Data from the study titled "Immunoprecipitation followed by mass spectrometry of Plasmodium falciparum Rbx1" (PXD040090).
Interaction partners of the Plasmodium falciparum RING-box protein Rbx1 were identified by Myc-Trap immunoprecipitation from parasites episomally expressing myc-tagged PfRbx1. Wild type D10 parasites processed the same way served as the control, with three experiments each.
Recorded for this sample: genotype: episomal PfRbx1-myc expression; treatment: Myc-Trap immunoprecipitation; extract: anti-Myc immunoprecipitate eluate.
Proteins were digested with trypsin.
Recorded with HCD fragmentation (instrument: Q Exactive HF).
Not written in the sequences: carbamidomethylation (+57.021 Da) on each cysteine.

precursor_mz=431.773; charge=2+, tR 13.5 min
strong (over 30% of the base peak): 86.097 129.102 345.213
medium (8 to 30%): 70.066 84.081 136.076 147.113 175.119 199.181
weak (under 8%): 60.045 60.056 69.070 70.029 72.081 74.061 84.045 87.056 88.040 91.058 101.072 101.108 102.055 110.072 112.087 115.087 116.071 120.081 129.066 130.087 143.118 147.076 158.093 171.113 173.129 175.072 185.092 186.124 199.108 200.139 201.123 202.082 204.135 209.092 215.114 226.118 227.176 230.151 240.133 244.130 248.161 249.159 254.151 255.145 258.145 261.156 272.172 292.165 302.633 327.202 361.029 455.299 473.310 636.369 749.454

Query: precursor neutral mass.
861.531 Da. Working: subtract the proton mass 1.00728 from the m/z, then multiply by 2.

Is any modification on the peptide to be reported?
No modification to report.

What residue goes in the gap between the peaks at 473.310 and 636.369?
The peaks are 163.059 apart, matching tyrosine (Y) with residue mass 163.063.

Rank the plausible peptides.
IIYKPTK, probability 99%

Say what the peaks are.
70.066 imm(P)
74.061 imm(T)
84.081 imm(K-NH3)
86.097 imm(L/I)
101.108 imm(K)
129.102 y1-H2O+
130.087 y1-NH3+
136.076 imm(Y)
147.113 y1+
171.113 int. PT-CO
199.108 int. PT
199.181 a2+
227.176 b2+
230.151 y2-H2O+
248.161 y2+
292.165 int. YK
327.202 y3-H2O+
345.213 y3+
455.299 y4-H2O+
473.310 y4+
636.369 y5+
749.454 y6+

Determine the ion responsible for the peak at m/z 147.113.
That's y1+ at m/z 147.113, in other words the last residue (K), charge 1+.